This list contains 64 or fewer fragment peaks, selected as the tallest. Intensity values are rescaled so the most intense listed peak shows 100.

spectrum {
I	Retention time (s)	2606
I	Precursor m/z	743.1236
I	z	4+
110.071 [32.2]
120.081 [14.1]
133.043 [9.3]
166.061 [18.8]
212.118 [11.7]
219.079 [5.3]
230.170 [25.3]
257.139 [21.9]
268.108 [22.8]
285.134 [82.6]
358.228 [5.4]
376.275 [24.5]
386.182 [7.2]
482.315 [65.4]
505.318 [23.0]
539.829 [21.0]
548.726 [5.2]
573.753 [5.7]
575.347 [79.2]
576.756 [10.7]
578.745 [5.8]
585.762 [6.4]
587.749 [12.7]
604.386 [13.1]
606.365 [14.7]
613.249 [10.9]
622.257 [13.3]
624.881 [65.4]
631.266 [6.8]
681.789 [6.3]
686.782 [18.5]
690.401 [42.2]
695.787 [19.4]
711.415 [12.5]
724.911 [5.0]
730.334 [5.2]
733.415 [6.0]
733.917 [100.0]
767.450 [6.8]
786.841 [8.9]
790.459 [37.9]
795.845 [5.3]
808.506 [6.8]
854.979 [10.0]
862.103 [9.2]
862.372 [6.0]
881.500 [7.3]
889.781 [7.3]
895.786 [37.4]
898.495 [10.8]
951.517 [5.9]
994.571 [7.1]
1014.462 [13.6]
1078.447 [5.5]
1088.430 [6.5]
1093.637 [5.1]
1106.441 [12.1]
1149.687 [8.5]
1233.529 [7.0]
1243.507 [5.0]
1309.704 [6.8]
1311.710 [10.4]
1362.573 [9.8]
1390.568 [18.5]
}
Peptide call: FHTVRDEEC[Carbamidomethyl]SELSMVADK[TMT6plex]TEK[TMT6plex] (99%)
Mods: carbamidomethylation on C9, a TMT 6/10/11-plex tag on K18 and a TMT 6/10/11-plex tag on K21 | Intensity explained: 79% | Cleavages seen: 15 of 20 | Observed mass: 2968.465 Da | Stretches of unproven order: F1-H2, V4-E8
Assigned peaks: 376.275 y1, 505.318 y2, 606.365 y3, 482.315 y4 2+, 539.829 y5 2+, 1149.687 y6, 575.347 y6 2+, 624.881 y7 2+, 690.401 y8 2+, 733.917 y9 2+, 790.459 y10 2+, 854.979 y11 2+, 898.495 y12 2+, 862.103 y18 3+, 895.786 y19 3+, 285.134 b2, 386.182 b3, 1014.462 b8, 587.749 b9 2+, 631.266 b10 2+, 1390.568 b11, 695.787 b11 2+, 795.845 b13 2+, 724.911 y9-H2O 2+, 578.745 b9-H2O 2+, 1243.507 b10-H2O, 622.257 b10-H2O 2+, 686.782 b11-H2O 2+, 786.841 b13-H2O 2+, 257.139 a2, 1362.573 a11, 219.079 internal SM, 110.071 H immonium, 120.081 F immonium, 133.043 C(cam) immonium, 230.170 whole tag

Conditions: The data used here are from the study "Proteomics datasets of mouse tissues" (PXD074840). The analysed material came from Mus musculus. Sample details: strain: C57BL/6N; sex: male and female mixed in TMT set. Proteolytic enzyme: trypsin. Instrument = Orbitrap Exploris 240; fragmentation = HCD.